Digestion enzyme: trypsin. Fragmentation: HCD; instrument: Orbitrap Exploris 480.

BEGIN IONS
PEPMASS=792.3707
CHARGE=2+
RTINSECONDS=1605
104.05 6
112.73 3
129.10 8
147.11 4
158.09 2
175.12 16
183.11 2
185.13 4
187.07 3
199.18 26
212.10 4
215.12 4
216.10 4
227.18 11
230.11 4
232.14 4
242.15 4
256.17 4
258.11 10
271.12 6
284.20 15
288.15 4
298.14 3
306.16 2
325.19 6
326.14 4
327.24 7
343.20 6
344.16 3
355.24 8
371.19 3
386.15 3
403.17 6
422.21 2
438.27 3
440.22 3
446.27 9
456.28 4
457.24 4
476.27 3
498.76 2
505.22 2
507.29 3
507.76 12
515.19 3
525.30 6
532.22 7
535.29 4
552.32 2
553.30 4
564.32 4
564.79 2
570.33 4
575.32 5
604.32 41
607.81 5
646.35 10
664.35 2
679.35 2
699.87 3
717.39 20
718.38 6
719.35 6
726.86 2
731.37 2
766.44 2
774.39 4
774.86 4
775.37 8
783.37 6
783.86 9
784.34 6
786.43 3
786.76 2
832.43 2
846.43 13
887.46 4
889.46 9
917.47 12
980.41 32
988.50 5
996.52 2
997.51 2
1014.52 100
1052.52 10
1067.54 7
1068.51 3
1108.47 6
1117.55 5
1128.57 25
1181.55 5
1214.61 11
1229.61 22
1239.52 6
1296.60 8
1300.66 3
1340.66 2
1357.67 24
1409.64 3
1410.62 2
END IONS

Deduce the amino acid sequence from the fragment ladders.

Since the precursor at m/z 792.3707 has charge 2+, its neutral mass is 1582.727 Da.

Stepping through the y ions from the C-terminus, beginning from water plus a proton (19.018):
y1 175.12: +156.10 = R
y2 232.14: +57.02 = G
y4 476.27: +244.13 = a gap consistent with F + P, or L/I + M
y 604.32: +128.05 = a gap consistent with Q, or A + G
y 719.35: +115.03 = D
y 832.43: +113.08 = L/I
y 889.46: +57.03 = G
y 1052.52: +163.06 = Y
y 1181.55: +129.03 = E
y 1296.60: +115.05 = D
From the end of the y ladder to the whole peptide (MH+): 287.13 = a gap consistent with M + R, or T + W

b ions in order from the N-terminus, measured from a proton (1.007):
b2 288.15: +287.14 = a gap consistent with M + R, or T + W
b3 403.17: +115.02 = D
b4 532.22: +129.05 = E
b 980.41: +448.19 = a stretch of undetermined residues
b 1108.47: +128.06 = a gap consistent with Q, or A + G
b 1239.52: +131.05 = M
b 1409.64: +170.12 = a gap consistent with A + V, or G + L/I
Beyond the last b ion, up to the whole peptide (MH+, less water): 156.08 = R

The complement of y 232.14 lies 113.08 from b 1239.52: L/I

These singly charged ions give only part of the sequence: <gap 287.14>DEYGLD<gap 128.06>MLGR. L is written for L/I.

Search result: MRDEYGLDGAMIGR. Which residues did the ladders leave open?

- MR: calculated 287.142, observed 287.14
- GA: calculated 128.059, observed 128.06
The whole peptide comes to 1582.723 Da, against 1582.727 measured.

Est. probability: 99%
Explained peaks: 104.05 Imm-M | 158.09 y1-NH3 | 175.12 y1 | 215.12 y2-NH3 | 232.14 y2 | 271.12 b2-NH3 | 288.15 b2 | 386.15 b3-NH3 | 403.17 b3 | 476.27 y4 | 515.19 b4-NH3 | 532.22 b4 | 604.32 y6 | 719.35 y7 | 783.37 prec-H2O²⁺ | 783.86 prec-NH3²⁺ | 832.43 y8 | 889.46 y9 | 980.41 b8 | 1052.52 y10 | 1108.47 b10 | 1181.55 y11 | 1239.52 b11 | 1296.60 y12 | 1409.64 b13